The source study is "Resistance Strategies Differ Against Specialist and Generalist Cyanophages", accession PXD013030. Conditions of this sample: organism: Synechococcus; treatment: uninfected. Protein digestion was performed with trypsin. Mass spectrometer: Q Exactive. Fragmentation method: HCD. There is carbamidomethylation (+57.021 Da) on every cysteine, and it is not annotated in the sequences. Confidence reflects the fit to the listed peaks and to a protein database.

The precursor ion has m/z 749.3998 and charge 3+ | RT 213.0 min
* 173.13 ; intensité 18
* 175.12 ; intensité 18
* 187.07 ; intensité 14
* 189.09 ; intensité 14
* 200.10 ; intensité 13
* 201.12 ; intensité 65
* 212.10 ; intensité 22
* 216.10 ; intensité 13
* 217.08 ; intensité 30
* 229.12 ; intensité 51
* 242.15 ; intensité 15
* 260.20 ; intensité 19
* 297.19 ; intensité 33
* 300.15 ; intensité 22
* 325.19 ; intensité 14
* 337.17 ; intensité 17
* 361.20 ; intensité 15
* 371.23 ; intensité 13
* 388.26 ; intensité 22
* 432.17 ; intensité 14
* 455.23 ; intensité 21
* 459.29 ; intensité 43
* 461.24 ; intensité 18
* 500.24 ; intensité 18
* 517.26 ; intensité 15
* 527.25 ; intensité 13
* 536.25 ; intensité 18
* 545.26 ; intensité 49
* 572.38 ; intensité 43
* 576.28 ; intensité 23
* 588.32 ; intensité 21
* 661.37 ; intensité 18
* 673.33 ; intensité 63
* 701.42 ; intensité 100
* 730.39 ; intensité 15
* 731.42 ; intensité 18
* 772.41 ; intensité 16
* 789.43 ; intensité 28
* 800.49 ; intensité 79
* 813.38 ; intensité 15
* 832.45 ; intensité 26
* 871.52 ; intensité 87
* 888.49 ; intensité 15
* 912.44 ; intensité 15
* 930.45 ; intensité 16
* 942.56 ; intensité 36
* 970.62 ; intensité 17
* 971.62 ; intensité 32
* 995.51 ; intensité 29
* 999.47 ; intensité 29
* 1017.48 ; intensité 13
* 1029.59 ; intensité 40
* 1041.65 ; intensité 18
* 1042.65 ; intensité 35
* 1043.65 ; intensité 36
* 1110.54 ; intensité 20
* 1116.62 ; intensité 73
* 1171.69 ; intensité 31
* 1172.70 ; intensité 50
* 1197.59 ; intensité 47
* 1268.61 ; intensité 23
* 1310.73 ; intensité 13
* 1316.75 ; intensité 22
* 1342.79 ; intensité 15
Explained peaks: int(SI-CO) (173.13), a2 (189.09), int(AQ) (200.10), int(SI) (201.12), int(TN) (216.10), b2 (217.08), int(VE) (229.12), int(QL) (242.15), y2 (260.20), int(AVE) (300.15), y3-NH3 (371.23), y3 (388.26), b4 (432.17), y4 (459.29), a5 (517.26), b5-H2O (527.25), b5 (545.26), y5 (572.38), y6 (701.42), y7 (800.49), b9-H2O (813.38), y8 (871.52), b10-H2O (912.44), b10 (930.45), y9 (942.56), b11-H2O (999.47), b11 (1017.48), y10 (1029.59), y11 (1116.62), y13 (1316.75)
Putative peptide: SETNLGTGAVSISSAAVELAQLK
Confidence in the match: 99%
Modified residues: none
Chemical formula: C95H164N26O36
Calculated monoisotopic mass: 2245.1802 Da
Precursor mass error: -1.1 ppm
Residues whose order the peaks leave open: S1-E2, T3-N4, G6-V10, L22-K23